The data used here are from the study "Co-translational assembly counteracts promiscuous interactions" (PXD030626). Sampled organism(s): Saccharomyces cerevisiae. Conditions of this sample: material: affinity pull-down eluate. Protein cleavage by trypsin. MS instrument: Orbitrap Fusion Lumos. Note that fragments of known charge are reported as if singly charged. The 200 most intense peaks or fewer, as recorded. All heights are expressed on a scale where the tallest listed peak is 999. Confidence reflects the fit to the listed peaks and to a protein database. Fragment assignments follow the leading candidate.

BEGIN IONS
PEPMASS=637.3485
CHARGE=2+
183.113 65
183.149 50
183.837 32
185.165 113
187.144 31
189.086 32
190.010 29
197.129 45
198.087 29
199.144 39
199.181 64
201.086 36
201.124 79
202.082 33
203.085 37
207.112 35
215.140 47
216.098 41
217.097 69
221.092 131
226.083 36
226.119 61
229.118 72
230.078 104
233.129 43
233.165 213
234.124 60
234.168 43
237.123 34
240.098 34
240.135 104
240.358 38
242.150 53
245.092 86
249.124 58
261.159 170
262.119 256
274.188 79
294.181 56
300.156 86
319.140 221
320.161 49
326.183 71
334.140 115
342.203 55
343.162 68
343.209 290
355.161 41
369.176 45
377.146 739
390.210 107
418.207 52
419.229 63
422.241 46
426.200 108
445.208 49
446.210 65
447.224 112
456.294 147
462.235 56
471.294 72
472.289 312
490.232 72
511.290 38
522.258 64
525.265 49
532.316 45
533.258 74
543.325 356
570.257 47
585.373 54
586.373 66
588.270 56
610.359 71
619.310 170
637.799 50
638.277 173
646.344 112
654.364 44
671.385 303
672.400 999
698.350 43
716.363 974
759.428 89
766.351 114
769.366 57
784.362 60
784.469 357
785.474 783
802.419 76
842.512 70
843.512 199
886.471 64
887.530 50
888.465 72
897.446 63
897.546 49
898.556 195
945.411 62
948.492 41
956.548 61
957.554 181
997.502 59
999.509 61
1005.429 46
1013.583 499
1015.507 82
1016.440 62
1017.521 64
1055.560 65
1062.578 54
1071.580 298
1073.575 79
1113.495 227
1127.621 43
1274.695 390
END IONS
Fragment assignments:
* 343.21 = y3 +PAR
* 456.29 = y4 +L
* 543.33 = y5 +S
* 671.39 = y6 +Q
* 784.47 = y7 +I
* 897.55 = y8 +I
* 262.12 = b2 +FN
* 377.15 = b3 +D
* 490.23 = b4 +I
* 326.18 = y3-NH3
* 654.36 = y6-NH3
* 245.09 = b2-NH3
* 234.12 = a2
* 462.24 = a4
* 342.20 = DII internal
* 343.16 = NDI internal
ID: FNDIIQSLPAR, secure
Chemical formula: C57H92N16O17 | Calculated monoisotopic mass: 1272.6826 Da | Mass error: -0.1 ppm | Backbone bonds with an ion: 7 of 10 | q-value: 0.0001 | Organism: Saccharomyces cerevisiae | Observed mass: 1272.682 Da | Stretches of unproven order: F1-N2, P9-R11